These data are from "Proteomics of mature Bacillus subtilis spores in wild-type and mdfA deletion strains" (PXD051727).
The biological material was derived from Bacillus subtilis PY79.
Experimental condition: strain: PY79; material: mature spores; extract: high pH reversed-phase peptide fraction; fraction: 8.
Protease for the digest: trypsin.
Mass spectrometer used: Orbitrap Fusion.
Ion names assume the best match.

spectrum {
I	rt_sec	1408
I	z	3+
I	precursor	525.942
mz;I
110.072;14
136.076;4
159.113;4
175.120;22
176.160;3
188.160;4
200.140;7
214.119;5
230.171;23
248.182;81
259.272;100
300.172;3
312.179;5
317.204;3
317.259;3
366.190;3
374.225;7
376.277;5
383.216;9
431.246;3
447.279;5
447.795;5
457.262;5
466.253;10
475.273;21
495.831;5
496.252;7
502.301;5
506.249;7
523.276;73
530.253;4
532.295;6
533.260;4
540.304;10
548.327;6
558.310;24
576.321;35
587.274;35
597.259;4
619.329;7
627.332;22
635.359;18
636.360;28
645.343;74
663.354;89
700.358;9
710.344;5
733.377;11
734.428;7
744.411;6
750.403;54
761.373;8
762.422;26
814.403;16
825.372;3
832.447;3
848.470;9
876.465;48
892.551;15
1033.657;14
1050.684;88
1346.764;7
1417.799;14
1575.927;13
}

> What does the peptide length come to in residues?
A total of 13 residues.

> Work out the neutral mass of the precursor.
1574.804 Da, calculated as (m/z − 1.00728) × 3.

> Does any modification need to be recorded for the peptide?
Yes; a TMT 6/10/11-plex tag on the N-terminus and oxidation on M10.

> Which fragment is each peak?
imm H 110.072 | y1 175.120 | whole tag 230.171 | y2 312.179 | b1 317.204 | y3-NH3 366.190 | b2 374.225 | y3 383.216 | a3 447.279 | b3-H2O 457.262 | y4-CH4SO 466.253 | b3 475.273 | y5-CH4SO 523.276 | y4 530.253 | a4 548.327 | b4-H2O 558.310 | b4 576.321 | y5 587.274 | a5 635.359 | y6-CH4SO 636.360 | b5-H2O 645.343 | b5 663.354 | y6 700.358 | a6 734.428 | b6-H2O 744.411 | y7-CH4SO 750.403 | b6 762.422 | y7 814.403 | a7 848.470 | b7 876.465

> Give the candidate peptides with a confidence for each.
(+229.16)-SGTTSVNIGM(+15.99)AHR
Chance of being right: 0.99
Other contenders: nothing close